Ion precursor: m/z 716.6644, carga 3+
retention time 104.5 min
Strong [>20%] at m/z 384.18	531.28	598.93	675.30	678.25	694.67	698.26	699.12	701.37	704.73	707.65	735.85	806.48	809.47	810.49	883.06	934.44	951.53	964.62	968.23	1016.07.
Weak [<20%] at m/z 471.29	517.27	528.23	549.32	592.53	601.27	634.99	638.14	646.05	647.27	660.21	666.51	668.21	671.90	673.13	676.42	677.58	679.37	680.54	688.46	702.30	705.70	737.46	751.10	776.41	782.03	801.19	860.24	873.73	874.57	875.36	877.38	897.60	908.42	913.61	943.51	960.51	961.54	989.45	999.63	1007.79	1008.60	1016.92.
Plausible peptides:
- PM[+15.9949]LLGFSDSSYQQFFHEV (confident, 99%)
Error: +2.0 ppm
Matched intensity: 43%
Bonds covered: 11 of 17
Organism: Escherichia coli
Interpreted peaks: {"y3+": 384.18, "y4+": 531.28, "y5+": 678.25, "y6+": 806.48, "y7+": 934.44, "y12++": 737.46, "b4+": 471.29, "b5+": 528.23, "b6+": 675.30, "b8+": 877.38, "b12++": 671.90, "b13++": 735.85, "b14++": 809.47, "b15++": 883.06, "b16++": 951.53, "b17++": 1016.07, "b6+ isotope": 676.42, "y5+ isotope": 679.37}

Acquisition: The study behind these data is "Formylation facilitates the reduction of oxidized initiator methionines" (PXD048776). The sample analysed here came from Escherichia coli. Recorded for this sample: method: C18 nanoLC, Orbitrap Fusion Lumos, positive mode, DDA CID. The peptides result from digestion with trypsin. Fragmentation = CID. Fragment m/z values are accurate only to about 0.5.